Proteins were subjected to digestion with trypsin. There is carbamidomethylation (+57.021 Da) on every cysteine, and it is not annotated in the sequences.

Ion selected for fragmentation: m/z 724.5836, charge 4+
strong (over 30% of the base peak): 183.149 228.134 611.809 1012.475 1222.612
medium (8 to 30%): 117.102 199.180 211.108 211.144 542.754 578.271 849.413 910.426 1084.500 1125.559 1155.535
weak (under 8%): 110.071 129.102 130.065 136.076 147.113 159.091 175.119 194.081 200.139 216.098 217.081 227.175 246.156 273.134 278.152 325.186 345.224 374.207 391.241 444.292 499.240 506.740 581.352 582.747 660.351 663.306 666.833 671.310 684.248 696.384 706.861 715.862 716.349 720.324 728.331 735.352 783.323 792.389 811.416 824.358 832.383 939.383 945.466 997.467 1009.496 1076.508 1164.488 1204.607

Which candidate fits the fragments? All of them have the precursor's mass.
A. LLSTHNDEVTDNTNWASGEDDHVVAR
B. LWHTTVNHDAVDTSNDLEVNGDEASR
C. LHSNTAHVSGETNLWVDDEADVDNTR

The peptide is LLSTHNDEVTDNTNWASGEDDHVVAR (A).

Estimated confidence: confident
Fragment assignments: 175.119 = y1, 246.156 = y2, 345.224 = y3, 444.292 = y4, 581.352 = y5, 696.384 = y6, 997.467 = y9, 499.240 = y9²⁺, 1084.500 = y10, 542.754 = y10²⁺, 1155.535 = y11, 578.271 = y11²⁺, 671.310 = y12²⁺, 728.331 = y13²⁺, 227.175 = b2, 910.426 = b8, 1009.496 = b9, 199.180 = a2, 720.324 = parent-NH3⁴⁺, 216.098 = int. ASG, 110.071 = immonium H, 159.091 = immonium W
Apparently also in the isolation window: VQPIYGGTNEIMK (2+), giving 147.113 = y1, 228.134 = b2, 278.152 = y2, 325.186 = b3, 792.389 = y7, 849.413 = y8, 1012.475 = y9, 1125.559 = y10, 1222.612 = y11